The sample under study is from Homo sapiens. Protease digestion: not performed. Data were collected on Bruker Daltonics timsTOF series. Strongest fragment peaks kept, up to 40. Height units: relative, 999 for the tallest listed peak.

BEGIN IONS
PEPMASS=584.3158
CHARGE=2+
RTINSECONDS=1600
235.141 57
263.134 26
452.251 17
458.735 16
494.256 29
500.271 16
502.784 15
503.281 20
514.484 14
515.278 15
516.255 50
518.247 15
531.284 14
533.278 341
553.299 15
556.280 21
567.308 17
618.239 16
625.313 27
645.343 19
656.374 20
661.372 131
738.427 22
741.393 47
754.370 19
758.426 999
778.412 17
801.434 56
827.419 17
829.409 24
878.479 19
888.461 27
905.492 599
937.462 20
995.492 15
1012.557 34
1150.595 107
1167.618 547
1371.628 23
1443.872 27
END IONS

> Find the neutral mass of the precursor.
(m/z − 1.00728) × 2 = 1166.617 Da.

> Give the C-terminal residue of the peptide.
Residue: arginine (R).

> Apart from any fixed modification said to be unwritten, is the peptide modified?
Negative.

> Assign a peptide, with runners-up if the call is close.
YVFPKPFNR 99%

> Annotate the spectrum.
758.426: y6
905.492: y7
1167.618: precursor
533.278: y4
661.372: y5
235.141: a2
516.255: y4-NH3
741.393: y6-NH3
888.461: y7-NH3
263.134: b2
502.784: y8^2

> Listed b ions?
b2.

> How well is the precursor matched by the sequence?
The m/z calculates to 584.3191, so the error is -5.7 ppm.

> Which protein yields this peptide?
Poly(A)-specific ribonuclease PARN (PARN, O95453), residues 91 to 99.

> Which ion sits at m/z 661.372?
m/z 661.372 is assigned as y5, that is, the last 5 residues (KPFNR), charge 1+.